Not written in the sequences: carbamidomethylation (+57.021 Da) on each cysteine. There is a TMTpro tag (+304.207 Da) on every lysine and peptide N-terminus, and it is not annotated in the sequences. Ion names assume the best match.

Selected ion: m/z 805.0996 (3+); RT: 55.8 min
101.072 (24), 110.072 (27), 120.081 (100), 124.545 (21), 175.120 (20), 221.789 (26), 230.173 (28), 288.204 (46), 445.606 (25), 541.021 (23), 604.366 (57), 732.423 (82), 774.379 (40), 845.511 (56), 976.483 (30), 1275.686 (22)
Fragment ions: 120.08 [imm. F] | 732.42 [b4] | 604.37 [b3] | 845.51 [b5] | 288.20 [y2] | 774.38 [y7] | 976.48 [y9] | 101.07 [imm. Q] | 175.12 [y1]
Leading candidate: VAEQLFFGQITTGAQDDLR
Confidence: 0.90
Modifications: only the fixed ones
Theoretical neutral mass: 2412.2610 Da
Mass error: +6.6 ppm
Explained intensity: 73%
Cleavages seen: 7 of 18
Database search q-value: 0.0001
Protein: Mitochondrial inner membrane m-AAA protease component AFG3L1 (Afg3l1, Q920A7)
Residues: 625-643
Taxon: Mus musculus

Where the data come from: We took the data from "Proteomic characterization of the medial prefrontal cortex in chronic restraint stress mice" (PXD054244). Taxonomy: Mus musculus. The proteins had been digested by trypsin. Tandem mass spectra were obtained on Orbitrap Fusion Lumos.